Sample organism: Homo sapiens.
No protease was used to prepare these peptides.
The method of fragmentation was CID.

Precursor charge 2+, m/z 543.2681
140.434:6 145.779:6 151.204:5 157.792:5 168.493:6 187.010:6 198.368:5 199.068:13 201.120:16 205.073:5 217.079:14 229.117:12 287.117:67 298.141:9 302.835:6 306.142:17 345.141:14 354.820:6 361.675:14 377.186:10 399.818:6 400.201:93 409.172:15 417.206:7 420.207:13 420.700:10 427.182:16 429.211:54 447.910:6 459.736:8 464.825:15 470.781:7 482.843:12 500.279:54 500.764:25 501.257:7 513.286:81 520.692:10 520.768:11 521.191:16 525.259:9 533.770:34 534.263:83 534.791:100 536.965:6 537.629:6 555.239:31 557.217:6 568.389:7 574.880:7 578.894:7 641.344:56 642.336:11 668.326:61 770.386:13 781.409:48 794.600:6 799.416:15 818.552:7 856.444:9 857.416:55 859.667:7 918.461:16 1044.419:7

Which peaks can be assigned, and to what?
y2 +HM 287.12
y3 +L 400.20
y4 +I 513.29
y5 +Q 641.34
y6 +E 770.39
y7 +S 857.42
y7++ 429.21
b2 +EV 229.12
b7 799.42
y6-NH3++ 377.19
y7-H2O++ 420.21
y7-NH3++ 420.70
b3-H2O 298.14
b4-H2O 427.18
b5-H2O 555.24
b6-H2O 668.33
b7-H2O 781.41
b8-H2O 918.46
b8-H2O++ 459.74
a2 201.12
parent-H2O++ 534.26
internal-SEQ 345.14

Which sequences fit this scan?
EVSEQILHM (very high, 99%)

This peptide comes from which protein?
Capping protein, Arp2/3 and myosin-I linker protein 2 (CARMIL2, Q6F5E8), residues 232 to 240.